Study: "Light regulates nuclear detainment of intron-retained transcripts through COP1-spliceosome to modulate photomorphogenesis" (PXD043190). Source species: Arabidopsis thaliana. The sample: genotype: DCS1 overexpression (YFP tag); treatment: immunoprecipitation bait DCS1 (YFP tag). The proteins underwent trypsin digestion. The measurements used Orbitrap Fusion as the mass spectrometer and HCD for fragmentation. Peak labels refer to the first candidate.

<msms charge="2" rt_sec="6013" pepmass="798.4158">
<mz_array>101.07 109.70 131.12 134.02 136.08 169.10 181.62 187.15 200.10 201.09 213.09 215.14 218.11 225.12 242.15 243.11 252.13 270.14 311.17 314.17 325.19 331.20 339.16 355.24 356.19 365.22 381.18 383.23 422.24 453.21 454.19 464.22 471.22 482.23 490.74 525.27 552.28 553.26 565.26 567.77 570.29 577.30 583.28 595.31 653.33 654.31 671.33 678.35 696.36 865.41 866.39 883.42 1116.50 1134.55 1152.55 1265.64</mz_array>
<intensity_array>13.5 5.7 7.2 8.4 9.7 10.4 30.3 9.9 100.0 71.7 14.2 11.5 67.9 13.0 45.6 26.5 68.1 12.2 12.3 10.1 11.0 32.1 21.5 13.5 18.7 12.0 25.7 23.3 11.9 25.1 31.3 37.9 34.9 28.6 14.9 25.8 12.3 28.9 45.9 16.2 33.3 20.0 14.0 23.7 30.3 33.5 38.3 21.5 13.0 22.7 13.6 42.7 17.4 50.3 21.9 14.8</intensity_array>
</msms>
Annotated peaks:
  218.11 y2 +QA
  331.20 y3 +I
  243.11 b2 +QN
  356.19 b3 +L
  471.22 b4 +D
  570.29 b5 +V
  671.33 b6 +T
  883.42 b8 +PD
  1152.55 b11 +PAT
  1265.64 b12 +I
  200.10 y2-H2O
  201.09 y2-NH3
  314.17 y3-NH3
  339.16 b3-NH3
  453.21 b4-H2O
  454.19 b4-NH3
  552.28 b5-H2O
  553.26 b5-NH3
  653.33 b6-H2O
  654.31 b6-NH3
  865.41 b8-H2O
  866.39 b8-NH3
  1134.55 b11-H2O
  101.07 a1
  169.10 int PA
  213.09 int PD
  215.14 int TI
  242.15 int IQ
  252.13 int PAT-H2O
  270.14 int PAT
  355.24 int IIQ
  381.18 int PDPA
  383.23 int PATI
  482.23 int PDPAT
  595.31 int PDPATI
Top candidate: QNLDVTPDPATIIQA
Assignment confidence: secure, 99%
Close rivals: nothing close
PTMs: none; Molecular formula: C69H114N18O25; Precursor error: -2.0 ppm; Matched intensity: 75%; Backbone bonds with an ion: 9 of 14; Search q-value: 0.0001; Observed mass: 1594.817 Da; Termini: one end was not made by the enzyme